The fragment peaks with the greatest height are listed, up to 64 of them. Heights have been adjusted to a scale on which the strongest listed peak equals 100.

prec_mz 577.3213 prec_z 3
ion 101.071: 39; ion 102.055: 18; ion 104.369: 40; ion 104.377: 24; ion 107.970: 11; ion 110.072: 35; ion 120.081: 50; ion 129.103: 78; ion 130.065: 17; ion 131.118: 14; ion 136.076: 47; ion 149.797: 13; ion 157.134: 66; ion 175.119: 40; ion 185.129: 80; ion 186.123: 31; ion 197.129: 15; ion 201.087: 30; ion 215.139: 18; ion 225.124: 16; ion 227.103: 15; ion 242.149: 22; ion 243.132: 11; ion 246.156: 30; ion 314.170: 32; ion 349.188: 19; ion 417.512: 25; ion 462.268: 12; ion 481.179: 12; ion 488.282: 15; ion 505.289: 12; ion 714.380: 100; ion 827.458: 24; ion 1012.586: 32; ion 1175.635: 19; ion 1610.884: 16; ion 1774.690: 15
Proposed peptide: LAELQYGKLPELEAR
Match confidence: 99%
PTMs: none | Elemental formula: C78H128N20O24 | Precursor error: +0.6 ppm | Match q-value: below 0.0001 | Protein's organism: Bordetella bronchiseptica | Precursor neutral mass: 1728.942 Da | Residues the ladder does not order: L1-A2, L4-Q5, G7-K8, P10-E11, L12-E13
Interpreted peaks:
  175.119 y(1) +R
  246.156 y(2) +A
  488.282 y(4) +LE
  714.380 y(6) +PE
  827.458 y(7) +L
  1012.586 y(9) +GK
  1175.635 y(10) +Y
  185.129 b(2) +LA
  314.170 b(3) +E
  157.134 a(2)
  186.123 int GK
  201.087 int AE
  215.139 int EL-CO
  225.124 int EL-H2O
  227.103 int PE
  242.149 int LQ
  243.132 int EL
  349.188 int YGK
  462.268 int YGKL
  101.071 imm(Q)
  102.055 imm(E)
  136.076 imm(Y)

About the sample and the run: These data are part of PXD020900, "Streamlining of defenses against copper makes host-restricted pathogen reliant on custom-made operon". Sample origin: Bordetella bronchiseptica. The sample: material: cells; medium: Stainer-Scholte medium. Protein digestion was performed with trypsin. Run on Q Exactive.